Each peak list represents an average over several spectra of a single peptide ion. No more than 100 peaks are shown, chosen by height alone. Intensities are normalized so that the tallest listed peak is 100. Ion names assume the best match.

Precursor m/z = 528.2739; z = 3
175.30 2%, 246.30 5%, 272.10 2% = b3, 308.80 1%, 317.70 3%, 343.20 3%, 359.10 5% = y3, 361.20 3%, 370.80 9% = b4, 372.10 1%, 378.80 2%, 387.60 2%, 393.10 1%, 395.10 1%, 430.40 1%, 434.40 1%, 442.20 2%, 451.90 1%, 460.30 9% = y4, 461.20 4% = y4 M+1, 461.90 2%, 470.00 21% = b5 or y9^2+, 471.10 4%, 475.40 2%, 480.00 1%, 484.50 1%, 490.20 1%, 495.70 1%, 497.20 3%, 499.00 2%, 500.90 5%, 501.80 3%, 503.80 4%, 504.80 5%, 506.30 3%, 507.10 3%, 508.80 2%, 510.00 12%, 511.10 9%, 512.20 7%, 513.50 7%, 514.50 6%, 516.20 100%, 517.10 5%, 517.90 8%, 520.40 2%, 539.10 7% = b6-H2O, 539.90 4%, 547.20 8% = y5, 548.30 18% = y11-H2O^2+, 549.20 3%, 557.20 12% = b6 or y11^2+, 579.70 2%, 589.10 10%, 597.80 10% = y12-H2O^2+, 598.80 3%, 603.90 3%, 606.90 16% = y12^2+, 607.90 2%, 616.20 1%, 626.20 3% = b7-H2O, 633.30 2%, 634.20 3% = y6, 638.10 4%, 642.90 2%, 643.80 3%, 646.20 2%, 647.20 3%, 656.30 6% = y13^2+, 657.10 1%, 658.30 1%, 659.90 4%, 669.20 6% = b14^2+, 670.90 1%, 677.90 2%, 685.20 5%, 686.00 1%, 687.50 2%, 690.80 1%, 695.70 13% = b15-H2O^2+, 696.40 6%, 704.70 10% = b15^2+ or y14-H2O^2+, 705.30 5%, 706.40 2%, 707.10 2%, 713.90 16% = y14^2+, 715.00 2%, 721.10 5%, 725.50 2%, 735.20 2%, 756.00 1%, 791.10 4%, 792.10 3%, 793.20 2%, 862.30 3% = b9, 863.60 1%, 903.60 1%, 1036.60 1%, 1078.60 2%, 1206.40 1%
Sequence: GVDVVSSFASSSTLAR, firm
Calculated monoisotopic mass: 1581.7999 Da
Intensity explained: 35%
Cleavages seen: 9 of 15
Species: Escherichia coli
Order taken from the database: G1-V2, V5-A9, A15-R16

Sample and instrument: In terms of species, the sample is from Escherichia coli. Fragmentation method: CID. The fragment scans are low resolution (about ±0.5 m/z).